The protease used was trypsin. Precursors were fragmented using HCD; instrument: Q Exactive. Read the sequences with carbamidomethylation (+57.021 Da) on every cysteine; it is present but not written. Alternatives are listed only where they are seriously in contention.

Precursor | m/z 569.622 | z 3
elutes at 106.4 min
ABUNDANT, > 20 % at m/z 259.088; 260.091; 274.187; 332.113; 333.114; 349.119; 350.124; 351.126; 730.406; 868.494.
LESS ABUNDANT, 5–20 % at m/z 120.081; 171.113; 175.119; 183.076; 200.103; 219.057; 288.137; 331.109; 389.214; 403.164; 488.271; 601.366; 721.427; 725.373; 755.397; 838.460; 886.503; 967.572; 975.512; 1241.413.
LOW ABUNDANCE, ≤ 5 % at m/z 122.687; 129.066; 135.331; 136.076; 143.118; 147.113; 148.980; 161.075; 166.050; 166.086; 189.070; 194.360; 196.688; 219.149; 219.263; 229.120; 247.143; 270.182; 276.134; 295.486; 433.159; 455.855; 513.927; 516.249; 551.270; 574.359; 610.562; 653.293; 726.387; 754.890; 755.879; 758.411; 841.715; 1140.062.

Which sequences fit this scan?
  GMVEFQEGVELVDVR (near certain, 99%)

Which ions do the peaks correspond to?
175.119 y_1 +R, 274.187 y_2 +V, 389.214 y_3 +D, 601.366 y_5 +LV, 730.406 y_6 +E, 886.503 y_8 +GV, 189.070 b_2 +GM, 288.137 b_3 +V, 868.494 y_8-H2O, 161.075 a_2, 120.081 immonium F

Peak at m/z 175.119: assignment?
The peak at m/z 175.119 is assigned to y_1, which represents the last residue (R), charge 1+.

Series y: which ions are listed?
y1, y2, y3, y5, y6 and y8.

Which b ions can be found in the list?
b2 and b3.